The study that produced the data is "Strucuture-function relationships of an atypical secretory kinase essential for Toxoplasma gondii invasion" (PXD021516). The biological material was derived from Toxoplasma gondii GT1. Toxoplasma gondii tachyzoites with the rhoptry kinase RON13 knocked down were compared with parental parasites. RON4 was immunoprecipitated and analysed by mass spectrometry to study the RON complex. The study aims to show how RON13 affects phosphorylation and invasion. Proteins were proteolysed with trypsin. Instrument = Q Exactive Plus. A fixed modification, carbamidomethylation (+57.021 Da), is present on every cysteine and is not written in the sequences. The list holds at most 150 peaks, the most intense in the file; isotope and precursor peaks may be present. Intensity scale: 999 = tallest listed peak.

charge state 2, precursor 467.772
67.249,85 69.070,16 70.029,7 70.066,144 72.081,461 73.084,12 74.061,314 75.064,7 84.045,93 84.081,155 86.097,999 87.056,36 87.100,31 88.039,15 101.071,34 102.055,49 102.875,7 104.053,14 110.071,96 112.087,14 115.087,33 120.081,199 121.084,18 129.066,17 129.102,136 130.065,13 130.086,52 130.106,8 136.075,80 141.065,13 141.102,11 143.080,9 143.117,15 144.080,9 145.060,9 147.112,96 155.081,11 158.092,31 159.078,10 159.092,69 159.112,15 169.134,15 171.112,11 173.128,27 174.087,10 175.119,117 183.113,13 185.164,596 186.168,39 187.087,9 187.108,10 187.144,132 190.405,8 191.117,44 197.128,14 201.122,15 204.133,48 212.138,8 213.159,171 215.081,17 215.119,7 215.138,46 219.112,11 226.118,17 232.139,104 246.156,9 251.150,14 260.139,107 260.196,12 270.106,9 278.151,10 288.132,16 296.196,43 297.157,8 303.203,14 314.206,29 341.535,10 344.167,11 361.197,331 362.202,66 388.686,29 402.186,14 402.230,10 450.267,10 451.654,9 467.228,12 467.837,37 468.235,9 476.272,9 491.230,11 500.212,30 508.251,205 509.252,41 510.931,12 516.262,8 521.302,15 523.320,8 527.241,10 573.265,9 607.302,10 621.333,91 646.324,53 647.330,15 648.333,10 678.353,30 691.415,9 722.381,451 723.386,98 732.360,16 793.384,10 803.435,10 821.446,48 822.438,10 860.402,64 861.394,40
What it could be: {"IVTIFEGR": 0.99}
Modified residues: none
Formula: C43H71N11O12
Calculated mass: 933.5284 Da
Bond coverage: 6 of 7
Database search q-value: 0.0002
Protein: Rhoptry neck protein RON1 (TGGT1_258360, S7UYM7)
Taxon: Toxoplasma gondii
Ions assigned: y1 = 175.119; y2 = 232.139; y4 = 508.251; y5 = 621.333; y6 = 722.381; y7 = 821.446; b2 = 213.159; b3 = 314.206; y1-NH3 = 158.092; y7-H2O = 803.435; b3-H2O = 296.196; a2 = 185.164; internal-VT-CO = 173.128; internal-VT-H2O = 183.113; internal-TI-CO = 187.144; internal-TI-H2O = 197.128; internal-VT = 201.122; internal-TI = 215.138; immonium V = 72.081; immonium T = 74.061; immonium E-H2O = 84.045; immonium L/I = 86.097; immonium E = 102.055; immonium R-NH3 = 112.087; immonium F = 120.081; immonium V 13C = 73.084; immonium T 13C = 75.064; immonium L/I 13C = 87.100; immonium F 13C = 121.084; a2 13C = 186.168; y4 13C = 509.252; y6 13C = 723.386